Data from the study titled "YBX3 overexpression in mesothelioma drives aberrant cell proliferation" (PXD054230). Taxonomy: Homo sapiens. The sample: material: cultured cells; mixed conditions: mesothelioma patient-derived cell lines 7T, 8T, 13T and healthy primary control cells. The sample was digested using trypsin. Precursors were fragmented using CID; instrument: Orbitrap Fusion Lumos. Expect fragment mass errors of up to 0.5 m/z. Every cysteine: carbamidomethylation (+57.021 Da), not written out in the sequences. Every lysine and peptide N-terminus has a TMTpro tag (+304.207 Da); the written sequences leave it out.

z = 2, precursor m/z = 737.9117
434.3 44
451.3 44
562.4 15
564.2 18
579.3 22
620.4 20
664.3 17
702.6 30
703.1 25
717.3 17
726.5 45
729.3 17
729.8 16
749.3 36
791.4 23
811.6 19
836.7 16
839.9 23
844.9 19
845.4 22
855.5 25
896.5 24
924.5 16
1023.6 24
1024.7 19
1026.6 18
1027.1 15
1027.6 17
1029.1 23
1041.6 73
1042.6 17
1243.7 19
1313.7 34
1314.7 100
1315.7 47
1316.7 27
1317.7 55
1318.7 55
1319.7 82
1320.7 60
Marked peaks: {"y1": 451.3, "y2": 579.3, "y3": 726.5, "y4": 855.5, "y6": 1023.6, "b3": 620.4, "b4": 749.3, "b5": 896.5, "y2-NH3": 562.4, "y6 13C": 1024.7}
Proposed peptide: FPAEM(ox)QK (99%)
Molecular formula: C54[13C]14H109N11[15N]4O18S
Precursor mass error: -4.0 ppm
Share of listed intensity explained: 22%
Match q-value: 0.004
Species: Homo sapiens